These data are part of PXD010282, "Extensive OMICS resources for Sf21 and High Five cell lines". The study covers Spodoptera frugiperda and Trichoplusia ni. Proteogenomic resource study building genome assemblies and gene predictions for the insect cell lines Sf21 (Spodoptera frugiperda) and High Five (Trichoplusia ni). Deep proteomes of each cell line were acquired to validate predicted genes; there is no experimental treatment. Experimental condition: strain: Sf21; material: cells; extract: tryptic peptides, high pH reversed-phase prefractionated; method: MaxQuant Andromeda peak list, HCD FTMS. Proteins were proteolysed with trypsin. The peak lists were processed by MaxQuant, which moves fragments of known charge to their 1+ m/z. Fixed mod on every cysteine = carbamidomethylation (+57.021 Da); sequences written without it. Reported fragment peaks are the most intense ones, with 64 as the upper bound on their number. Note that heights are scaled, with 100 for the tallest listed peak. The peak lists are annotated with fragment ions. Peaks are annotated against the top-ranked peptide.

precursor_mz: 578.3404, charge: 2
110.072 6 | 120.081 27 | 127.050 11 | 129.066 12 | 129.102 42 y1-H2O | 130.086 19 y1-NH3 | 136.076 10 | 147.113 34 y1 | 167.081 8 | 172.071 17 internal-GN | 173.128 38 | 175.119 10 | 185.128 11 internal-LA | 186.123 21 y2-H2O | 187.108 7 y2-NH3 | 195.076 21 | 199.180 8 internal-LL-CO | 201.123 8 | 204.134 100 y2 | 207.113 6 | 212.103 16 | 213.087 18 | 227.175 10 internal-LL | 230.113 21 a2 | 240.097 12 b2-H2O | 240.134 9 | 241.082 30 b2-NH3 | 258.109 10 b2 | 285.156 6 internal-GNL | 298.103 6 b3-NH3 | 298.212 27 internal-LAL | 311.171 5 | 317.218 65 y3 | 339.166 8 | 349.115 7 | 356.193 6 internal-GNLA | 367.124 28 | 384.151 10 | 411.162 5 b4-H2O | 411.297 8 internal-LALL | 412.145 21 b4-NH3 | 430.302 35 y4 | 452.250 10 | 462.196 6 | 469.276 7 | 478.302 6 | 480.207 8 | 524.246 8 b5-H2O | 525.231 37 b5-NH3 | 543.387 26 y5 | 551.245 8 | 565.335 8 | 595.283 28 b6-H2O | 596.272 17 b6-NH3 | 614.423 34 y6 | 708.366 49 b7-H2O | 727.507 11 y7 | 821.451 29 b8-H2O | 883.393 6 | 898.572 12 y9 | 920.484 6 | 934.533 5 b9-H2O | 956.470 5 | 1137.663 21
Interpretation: QEGNLALLLGK [confident, 99%]
Modified residues: none
Intensity explained: 69%
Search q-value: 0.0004
Protein: Cohesin subunit SA-1 isoform X1 (LOC118272434, A0A2H1W7V1)
Species: Spodoptera frugiperda
Residues the ladder does not order: Q1-E2, G3-N4